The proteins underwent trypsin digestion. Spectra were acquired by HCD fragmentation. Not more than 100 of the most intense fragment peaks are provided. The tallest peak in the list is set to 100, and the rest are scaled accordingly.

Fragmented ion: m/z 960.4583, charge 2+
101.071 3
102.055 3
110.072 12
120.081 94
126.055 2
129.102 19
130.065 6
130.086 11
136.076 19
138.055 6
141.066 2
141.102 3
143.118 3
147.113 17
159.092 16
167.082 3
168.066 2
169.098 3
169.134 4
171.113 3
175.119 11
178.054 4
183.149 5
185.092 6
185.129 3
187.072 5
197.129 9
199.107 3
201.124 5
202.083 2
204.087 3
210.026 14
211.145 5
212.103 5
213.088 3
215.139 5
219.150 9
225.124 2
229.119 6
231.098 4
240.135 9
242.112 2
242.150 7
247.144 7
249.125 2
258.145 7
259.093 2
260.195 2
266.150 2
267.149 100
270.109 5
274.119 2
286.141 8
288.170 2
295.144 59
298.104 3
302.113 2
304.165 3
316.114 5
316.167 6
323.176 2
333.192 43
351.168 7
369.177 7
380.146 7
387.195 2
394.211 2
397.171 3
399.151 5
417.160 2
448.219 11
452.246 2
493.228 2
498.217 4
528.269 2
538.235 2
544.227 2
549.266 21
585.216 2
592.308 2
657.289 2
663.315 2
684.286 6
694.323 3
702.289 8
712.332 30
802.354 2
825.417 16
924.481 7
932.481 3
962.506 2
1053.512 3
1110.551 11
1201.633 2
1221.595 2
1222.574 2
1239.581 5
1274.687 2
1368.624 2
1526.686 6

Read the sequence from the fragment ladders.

A neutral mass of 1918.902 Da follows from the precursor at m/z 960.4583 with charge 2+.

y ions read from the C-terminal end; the starting point is water plus a proton (19.018):
y1 147.113: +128.095 = K
y2 333.192: +186.079 = W
y3 448.219: +115.027 = D
y4 549.266: +101.047 = T
y5 712.332: +163.066 = Y
y6 825.417: +113.085 = L/I
y7 924.481: +99.064 = V
y8 1053.512: +129.031 = E
y9 1110.551: +57.039 = G
y10 1239.581: +129.030 = E
y11 1368.624: +129.043 = E
y13 1526.686: +158.062 = maybe A + S, or G + T; order not shown
Interval from the last y ion to the full peptide (MH+): 393.22 = a gap, not read here

The b ions, taken from the N-terminus, build up from a proton (1.007):
b2 295.144: +294.137 = a mass that would fit F + F
b3 394.211: +99.067 = V

So far the sequence reads [294.137]V[158.062]EEGEVLYTDWK, with masses in place of the unread parts. L = Leu or Ile.

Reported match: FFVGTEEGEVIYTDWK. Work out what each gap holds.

The gap of 294.137 is FF, calculated 294.137.
The gap of 158.062 is GT, calculated 158.069.
The whole peptide comes to 1918.899 Da, against 1918.902 measured.

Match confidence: secure, 99%
Ion assignments: 102.055: E immonium; 120.081: F immonium; 129.102: y1-H2O+; 130.086: y1-NH3+; 136.076: Y immonium; 147.113: y1+; 159.092: W immonium; 187.072: internal EG; 201.124: internal EV-CO; 213.088: internal TE-H2O; 219.150: internal FV-CO; 229.119: internal EV; 231.098: internal TE; 240.135: internal VGT-H2O; 247.144: internal FV; 258.145: internal VGT; 259.093: internal EE; 267.149: a2+; 274.119: internal DW-CO; 286.141: internal GEV; 295.144: b2+; 298.104: internal EEG-H2O; 302.113: internal DW; 304.165: internal FVG; 316.114: internal EEG; 316.167: y2-NH3+; 333.192: y2+; 380.146: internal YTD; 394.211: b3+; 417.160: internal GTEE; 448.219: y3+; 493.228: internal IYTD; 549.266: y4+; 663.315: b6-H2O+; 694.323: y5-H2O+; 712.332: y5+; 825.417: y6+; 924.481: y7+; 1053.512: y8+; 1110.551: y9+; 1221.595: y10-H2O+; 1222.574: y10-NH3+; 1239.581: y10+; 1368.624: y11+; 1526.686: y13+